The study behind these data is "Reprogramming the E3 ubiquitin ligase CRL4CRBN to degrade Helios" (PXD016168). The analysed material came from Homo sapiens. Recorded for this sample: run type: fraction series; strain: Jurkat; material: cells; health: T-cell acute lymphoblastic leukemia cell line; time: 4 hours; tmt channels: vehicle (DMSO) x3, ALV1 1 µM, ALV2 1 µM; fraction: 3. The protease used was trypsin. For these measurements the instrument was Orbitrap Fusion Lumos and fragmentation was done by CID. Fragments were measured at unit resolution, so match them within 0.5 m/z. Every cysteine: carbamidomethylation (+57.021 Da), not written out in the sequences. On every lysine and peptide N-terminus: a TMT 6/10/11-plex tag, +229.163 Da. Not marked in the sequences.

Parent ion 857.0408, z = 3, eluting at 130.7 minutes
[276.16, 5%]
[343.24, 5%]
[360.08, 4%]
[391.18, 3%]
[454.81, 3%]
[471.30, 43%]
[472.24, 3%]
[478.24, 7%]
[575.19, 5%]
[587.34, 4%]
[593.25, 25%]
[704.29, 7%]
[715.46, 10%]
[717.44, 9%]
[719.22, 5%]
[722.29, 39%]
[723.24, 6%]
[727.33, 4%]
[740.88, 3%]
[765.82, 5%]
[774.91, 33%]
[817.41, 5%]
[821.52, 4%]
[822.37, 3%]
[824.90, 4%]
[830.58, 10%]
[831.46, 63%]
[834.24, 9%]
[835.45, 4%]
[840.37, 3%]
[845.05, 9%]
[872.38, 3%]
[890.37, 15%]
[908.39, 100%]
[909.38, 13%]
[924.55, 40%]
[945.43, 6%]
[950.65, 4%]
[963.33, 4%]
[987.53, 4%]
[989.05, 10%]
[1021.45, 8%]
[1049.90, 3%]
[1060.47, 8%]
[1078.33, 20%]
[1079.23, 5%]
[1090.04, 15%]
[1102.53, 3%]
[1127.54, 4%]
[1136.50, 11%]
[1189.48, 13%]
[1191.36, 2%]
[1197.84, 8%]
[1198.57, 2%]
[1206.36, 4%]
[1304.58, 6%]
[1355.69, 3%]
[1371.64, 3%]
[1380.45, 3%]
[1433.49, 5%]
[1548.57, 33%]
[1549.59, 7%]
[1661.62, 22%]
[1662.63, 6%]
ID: IQPFDDDEDEDIWEDSDTR
Match confidence: almost certain
Not ruled out: none in contention
Monoisotopic mass: 2568.0979 Da
Error: +1.0 ppm
Intensity explained: 82%
From protein: Serine/threonine-protein phosphatase 6 regulatory subunit 2 (PPP6R2, O75170)
Residues: 627-645
Precursor neutral mass: 2568.101 Da
Residues whose order the peaks leave open: P3-F4, T18-R19
Matched peaks: 276.16 y2; 391.18 y3; 478.24 y4; 593.25 y5; 722.29 y6; 908.39 y7; 454.81 y7^2+; 1021.45 y8; 1136.50 y9; 1380.45 y11; 1049.90 y17^2+; 343.24 b1; 471.30 b2; 715.46 b4; 830.58 b5; 945.43 b6; 1060.47 b7; 1189.48 b8; 1304.58 b9; 1433.49 b10; 717.44 b10^2+; 1548.57 b11; 774.91 b11^2+; 1661.62 b12; 831.46 b12^2+; 924.55 b13^2+; 989.05 b14^2+; 1090.04 b16^2+; 575.19 y5-H2O; 704.29 y6-H2O; 890.37 y7-H2O; 765.82 b11-H2O^2+; 472.24 b2 isotope; 723.24 y6 isotope; 909.38 y7 isotope; 1549.59 b11 isotope; 1662.63 b12 isotope